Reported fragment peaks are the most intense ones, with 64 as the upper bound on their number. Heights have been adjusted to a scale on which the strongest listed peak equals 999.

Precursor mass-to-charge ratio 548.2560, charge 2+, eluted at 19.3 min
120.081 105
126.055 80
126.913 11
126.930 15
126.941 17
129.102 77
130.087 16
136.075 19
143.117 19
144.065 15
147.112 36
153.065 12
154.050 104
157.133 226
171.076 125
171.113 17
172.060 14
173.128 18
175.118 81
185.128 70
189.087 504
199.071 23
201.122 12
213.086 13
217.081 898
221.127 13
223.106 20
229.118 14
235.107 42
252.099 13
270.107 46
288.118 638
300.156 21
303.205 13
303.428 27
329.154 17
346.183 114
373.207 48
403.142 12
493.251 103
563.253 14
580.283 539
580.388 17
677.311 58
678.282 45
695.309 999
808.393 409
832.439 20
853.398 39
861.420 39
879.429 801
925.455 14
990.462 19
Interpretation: SEAIDSFGNR
Probability: 99%
Precursor mass error: -1.6 ppm
Explained intensity: 86%
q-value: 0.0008
Neutral mass: 1094.497 Da
Order taken from the database: S1-E2, G8-N9
Peak assignments: 175.118 (y(1) +R), 346.183 (y(3) +GN), 493.251 (y(4) +F), 580.283 (y(5) +S), 695.309 (y(6) +D), 808.393 (y(7) +I), 879.429 (y(8) +A), 217.081 (b(2) +SE), 288.118 (b(3) +A), 329.154 (y(3)-NH3), 563.253 (y(5)-NH3), 678.282 (y(6)-NH3), 861.420 (y(8)-H2O), 990.462 (y(9)-H2O), 199.071 (b(2)-H2O), 270.107 (b(3)-H2O), 189.087 (a(2)), 157.133 (internal-AI-CO), 185.128 (internal-AI), 201.122 (internal-ID-CO), 229.118 (internal-ID), 235.107 (internal-SF), 300.156 (internal-AID), 120.081 (F immonium)

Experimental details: Proteins were proteolysed with trypsin. MS/MS fragmentation: HCD.